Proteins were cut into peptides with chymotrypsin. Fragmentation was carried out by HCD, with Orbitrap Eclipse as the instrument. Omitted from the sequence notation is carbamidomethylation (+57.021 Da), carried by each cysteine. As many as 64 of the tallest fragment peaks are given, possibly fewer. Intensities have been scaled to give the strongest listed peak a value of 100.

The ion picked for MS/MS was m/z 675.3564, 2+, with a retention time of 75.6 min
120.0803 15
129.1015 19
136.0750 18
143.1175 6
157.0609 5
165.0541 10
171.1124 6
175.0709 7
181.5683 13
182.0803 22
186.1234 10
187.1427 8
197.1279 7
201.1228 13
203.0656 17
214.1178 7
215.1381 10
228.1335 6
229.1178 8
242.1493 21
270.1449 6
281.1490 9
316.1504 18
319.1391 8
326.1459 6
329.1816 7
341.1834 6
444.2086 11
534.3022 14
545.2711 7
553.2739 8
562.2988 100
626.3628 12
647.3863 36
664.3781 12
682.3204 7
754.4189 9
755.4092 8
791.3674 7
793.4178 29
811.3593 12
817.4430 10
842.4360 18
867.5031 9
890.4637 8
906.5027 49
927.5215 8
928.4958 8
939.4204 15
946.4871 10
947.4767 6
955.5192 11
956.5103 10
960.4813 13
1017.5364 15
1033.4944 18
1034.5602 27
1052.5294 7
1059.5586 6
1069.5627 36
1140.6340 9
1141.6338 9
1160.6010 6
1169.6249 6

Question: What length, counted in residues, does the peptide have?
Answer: The peptide is 11 residues long.

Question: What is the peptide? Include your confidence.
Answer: SDLQLERINVY
Assignment confidence: 0.99

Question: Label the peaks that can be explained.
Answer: 182.0803 [y(1)], 281.1490 [y(2)], 664.3781 [y(5)], 793.4178 [y(6)], 906.5027 [y(7)], 1034.5602 [y(8)], 203.0656 [b(2)], 316.1504 [b(3)], 444.2086 [b(4)], 842.4360 [b(7)], 955.5192 [b(8)], 1069.5627 [b(9)], 1017.5364 [y(8)-17], 1052.5294 [b(9)-17], 175.0709 [a(2)], 927.5215 [a(8)], 136.0750 [immonium Y]

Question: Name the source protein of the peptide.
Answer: Tubulin beta-4A chain (TUBB4A, P04350), residues 40 to 50 (not unique: other genes encoding it, 3).

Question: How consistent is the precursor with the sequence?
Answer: Calculated m/z: 675.3566; error: -0.3 ppm.

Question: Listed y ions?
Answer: y1, y2, y5, y6, y7 and y8.

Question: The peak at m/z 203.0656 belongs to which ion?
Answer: The peak at m/z 203.0656 comes from b(2), that is, the first 2 residues (SD), charge 1+.